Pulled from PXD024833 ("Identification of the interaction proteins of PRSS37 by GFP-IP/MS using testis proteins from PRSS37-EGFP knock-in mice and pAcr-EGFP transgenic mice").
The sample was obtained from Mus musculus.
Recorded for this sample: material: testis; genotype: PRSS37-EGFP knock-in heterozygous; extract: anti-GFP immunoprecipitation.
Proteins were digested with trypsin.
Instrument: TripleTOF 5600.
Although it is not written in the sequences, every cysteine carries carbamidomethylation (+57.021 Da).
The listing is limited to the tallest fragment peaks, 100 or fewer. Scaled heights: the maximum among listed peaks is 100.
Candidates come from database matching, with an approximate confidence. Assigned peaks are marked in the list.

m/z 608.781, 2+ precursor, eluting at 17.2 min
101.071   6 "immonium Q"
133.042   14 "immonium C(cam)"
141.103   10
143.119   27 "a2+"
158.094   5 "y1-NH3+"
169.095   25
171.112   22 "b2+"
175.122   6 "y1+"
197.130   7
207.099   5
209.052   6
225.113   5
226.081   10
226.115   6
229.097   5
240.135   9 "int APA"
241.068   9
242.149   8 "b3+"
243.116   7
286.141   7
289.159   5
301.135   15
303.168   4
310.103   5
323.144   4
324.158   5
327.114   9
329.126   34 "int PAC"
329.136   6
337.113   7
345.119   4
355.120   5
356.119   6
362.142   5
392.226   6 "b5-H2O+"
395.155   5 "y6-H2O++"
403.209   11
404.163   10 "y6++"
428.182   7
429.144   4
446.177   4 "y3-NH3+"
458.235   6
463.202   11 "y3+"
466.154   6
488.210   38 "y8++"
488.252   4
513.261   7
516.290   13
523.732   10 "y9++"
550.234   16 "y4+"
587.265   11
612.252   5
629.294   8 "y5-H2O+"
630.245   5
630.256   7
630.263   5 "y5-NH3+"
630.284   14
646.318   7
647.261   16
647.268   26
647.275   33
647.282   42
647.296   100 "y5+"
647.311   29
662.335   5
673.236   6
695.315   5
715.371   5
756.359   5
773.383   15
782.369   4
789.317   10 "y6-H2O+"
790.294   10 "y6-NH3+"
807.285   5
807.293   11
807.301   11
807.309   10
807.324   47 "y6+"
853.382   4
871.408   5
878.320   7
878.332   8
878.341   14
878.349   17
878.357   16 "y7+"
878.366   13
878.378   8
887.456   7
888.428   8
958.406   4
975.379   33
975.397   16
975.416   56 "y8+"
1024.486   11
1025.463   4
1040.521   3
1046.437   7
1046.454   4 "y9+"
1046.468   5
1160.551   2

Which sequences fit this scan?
{"GLAPACPSCQR": "almost certain"}